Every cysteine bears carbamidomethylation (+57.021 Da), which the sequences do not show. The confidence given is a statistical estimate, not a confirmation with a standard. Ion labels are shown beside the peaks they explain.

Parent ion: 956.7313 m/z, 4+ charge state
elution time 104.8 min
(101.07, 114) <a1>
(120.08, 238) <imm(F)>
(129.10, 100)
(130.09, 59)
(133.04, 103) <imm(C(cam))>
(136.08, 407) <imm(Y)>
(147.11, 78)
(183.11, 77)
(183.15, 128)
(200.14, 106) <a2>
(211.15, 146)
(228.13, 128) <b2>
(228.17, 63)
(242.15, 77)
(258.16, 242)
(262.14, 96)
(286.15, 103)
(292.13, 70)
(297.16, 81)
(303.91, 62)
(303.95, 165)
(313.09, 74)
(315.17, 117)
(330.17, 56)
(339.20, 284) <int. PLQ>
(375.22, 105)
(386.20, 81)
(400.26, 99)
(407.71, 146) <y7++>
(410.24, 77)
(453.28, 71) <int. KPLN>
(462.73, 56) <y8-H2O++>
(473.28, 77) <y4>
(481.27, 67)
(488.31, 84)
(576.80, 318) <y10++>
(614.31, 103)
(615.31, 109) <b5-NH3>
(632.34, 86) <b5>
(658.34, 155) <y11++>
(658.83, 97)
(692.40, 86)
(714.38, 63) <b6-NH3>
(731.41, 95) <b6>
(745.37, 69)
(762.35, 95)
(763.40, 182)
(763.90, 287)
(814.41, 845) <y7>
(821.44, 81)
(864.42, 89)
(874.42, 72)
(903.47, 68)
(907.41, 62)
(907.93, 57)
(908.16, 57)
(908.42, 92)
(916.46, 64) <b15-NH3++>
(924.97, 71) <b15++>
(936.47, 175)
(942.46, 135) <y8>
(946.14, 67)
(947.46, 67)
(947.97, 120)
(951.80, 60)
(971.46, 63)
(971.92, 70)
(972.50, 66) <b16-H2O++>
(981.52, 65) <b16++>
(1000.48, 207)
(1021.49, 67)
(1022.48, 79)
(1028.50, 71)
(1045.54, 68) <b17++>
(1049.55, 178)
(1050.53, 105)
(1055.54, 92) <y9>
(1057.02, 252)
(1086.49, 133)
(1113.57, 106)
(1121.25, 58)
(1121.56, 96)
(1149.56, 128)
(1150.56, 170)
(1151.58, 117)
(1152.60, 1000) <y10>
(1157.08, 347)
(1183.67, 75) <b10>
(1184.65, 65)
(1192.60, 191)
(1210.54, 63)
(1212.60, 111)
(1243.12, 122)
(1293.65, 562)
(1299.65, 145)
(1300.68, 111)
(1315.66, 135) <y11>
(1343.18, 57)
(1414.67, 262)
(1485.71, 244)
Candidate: QVYQIVKPLNPNFCFLQCTSAYPLQPEDANLR, probability 90%
Monoisotopic mass: 3822.8862 Da | Mass error: +2.6 ppm | Share of listed intensity explained: 38% | Bonds covered: 13 of 31 | Residues whose order the peaks leave open: Q1-V2, Y3-I5, K7-N10, P11-F15, C18-A21, P26-D28, A29-R32

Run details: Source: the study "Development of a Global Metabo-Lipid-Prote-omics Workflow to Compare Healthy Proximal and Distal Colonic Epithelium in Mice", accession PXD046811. Taxon: Mus musculus. Proximal and distal colonic epithelium of healthy wild-type mice were compared using a combined metabolomics, lipidomics and proteomics workflow. Each colon region was sampled from four mice in three biopsies each. The proteomics data are label-free. Recorded for this sample: genotype: wild type; health: healthy. Enzymatic digestion was performed using trypsin. The spectra come from Q Exactive HF-X, and fragmentation was by HCD.